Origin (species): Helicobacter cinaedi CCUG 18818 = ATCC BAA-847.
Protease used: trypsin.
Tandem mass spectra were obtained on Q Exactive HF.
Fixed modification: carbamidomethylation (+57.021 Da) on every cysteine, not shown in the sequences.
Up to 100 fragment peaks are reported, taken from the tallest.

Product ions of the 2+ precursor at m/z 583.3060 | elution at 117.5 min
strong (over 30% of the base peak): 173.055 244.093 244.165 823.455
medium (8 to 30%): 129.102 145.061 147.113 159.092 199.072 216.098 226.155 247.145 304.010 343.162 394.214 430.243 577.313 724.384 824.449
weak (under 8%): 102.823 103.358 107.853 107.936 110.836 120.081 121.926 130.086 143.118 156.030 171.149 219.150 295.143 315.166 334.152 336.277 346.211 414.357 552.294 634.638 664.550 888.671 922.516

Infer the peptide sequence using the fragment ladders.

Charge 2+ and m/z 583.3060 put the neutral mass of the precursor at 1164.597 Da.

y series read C-terminus first; origin at water plus a proton (19.018):
y1 147.113: +128.095 = K
y2 244.165: +97.052 = P
y3 430.243: +186.078 = W
y4 577.313: +147.070 = F
y5 724.384: +147.071 = F
y6 823.455: +99.071 = V
y7 922.516: +99.061 = V
From the last y ion up to MH+: 243.09 = a gap (could be D + Q, or E + N, or G + W, in either order)

The b ions, taken from the N-terminus, build up from a proton (1.007):
b2 173.055: +172.048 = a gap (could be D + G, in either order)
b3 244.093: +71.038 = A
b4 343.162: +99.069 = V

These singly charged ions give only part of the sequence: [172.048 Da]AVVFFWPK.

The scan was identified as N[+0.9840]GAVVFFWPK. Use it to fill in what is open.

172.048 Da is N[+0.9840]G, whose residues add up to 172.048.
Peptide mass: 1164.597 Da (calculated).

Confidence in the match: very likely, 95%
Assigned peaks:
imm(F)	120.081
y1-H2O	129.102
y1-NH3	130.086
a2	145.061
y1	147.113
b2-NH3	156.030
imm(W)	159.092
b2	173.055
a3	216.098
internal VF-CO	219.150
y2-H2O	226.155
b3	244.093
y2	244.165
internal VF	247.145
internal FF	295.143
a4	315.166
b4	343.162
internal VVF	346.211
internal VFF	394.214
y3	430.243
y4	577.313
y5	724.384
y6	823.455
y7	922.516